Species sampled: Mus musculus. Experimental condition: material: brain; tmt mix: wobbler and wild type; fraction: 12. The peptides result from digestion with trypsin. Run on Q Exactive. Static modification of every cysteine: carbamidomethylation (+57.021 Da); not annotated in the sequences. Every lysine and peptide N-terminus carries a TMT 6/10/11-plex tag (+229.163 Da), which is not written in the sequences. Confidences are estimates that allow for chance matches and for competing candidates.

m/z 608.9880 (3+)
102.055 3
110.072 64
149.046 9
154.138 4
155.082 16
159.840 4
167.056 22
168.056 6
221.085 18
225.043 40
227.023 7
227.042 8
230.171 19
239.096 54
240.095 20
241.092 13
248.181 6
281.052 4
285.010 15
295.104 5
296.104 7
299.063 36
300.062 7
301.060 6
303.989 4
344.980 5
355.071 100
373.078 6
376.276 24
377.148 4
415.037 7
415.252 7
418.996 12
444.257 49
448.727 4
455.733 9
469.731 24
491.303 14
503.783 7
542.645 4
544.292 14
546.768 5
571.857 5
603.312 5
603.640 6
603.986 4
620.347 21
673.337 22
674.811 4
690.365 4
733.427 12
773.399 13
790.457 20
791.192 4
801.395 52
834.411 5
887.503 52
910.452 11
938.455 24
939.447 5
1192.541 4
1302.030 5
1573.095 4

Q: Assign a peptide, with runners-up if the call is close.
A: {"GQEEQHPGLEDK": 0.99}

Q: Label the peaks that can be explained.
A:
Imm-E 102.055
Imm-H 110.072
int PG 155.082
intact tag 230.171
y1 376.276
b2 415.252
y6^2 444.257
b6^2 469.731
y2 491.303
y7-H2O^2 503.783
b3 544.292
b8^2 546.768
b9^2 603.312
y3 620.347
b4 673.337
y4 733.427
a5 773.399
y5 790.457
b5 801.395
y6 887.503
b6 938.455

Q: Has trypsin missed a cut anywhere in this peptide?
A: None were missed.

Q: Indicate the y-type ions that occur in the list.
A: y1, y2, y3, y4, y5 and y6.